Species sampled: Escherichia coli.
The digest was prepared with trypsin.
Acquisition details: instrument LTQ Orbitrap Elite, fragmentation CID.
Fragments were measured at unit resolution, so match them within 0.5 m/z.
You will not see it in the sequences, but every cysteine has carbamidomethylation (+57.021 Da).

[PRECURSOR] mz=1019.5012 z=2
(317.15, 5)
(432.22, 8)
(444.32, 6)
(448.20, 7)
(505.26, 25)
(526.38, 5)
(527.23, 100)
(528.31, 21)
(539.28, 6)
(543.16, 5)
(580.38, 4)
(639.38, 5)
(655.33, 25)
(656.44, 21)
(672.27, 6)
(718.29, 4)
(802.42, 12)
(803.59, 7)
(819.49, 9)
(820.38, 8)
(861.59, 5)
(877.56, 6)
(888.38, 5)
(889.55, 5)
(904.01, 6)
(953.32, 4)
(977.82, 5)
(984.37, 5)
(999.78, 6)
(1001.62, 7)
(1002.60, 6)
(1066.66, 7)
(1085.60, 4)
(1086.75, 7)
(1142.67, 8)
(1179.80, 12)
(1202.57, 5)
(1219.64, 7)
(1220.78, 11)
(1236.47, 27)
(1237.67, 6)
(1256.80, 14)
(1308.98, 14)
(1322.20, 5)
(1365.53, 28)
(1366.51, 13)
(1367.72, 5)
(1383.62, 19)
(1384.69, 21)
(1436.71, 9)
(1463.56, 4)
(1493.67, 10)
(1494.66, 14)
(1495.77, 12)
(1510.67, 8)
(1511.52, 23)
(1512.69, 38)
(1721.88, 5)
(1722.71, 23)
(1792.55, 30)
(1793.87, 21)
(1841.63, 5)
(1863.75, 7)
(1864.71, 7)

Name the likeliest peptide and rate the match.
[+42.0106]-SNLSLDFSDNTFQPLAAR (99%)

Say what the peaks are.
317.15 y3, 444.32 b4, 527.23 y5, 528.31 y5+i, 539.28 b5-H2O, 655.33 y6 or b6-NH3, 672.27 b6, 802.42 y7, 803.59 y7+i, 819.49 b7, 888.38 b8-H2O, 1202.57 y11-NH3, 1236.47 b11, 1365.53 b12-H2O, 1383.62 b12, 1463.56 y13-H2O, 1493.67 b13-H2O, 1494.66 b13-NH3, 1495.77 b13-NH3+i, 1511.52 b13, 1721.88 b15, 1792.55 b16, 1863.75 b17, 1864.71 b17+i

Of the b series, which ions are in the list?
b4, b6, b7, b11, b12, b13, b15, b16 and b17.

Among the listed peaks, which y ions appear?
y3, y5 and y7.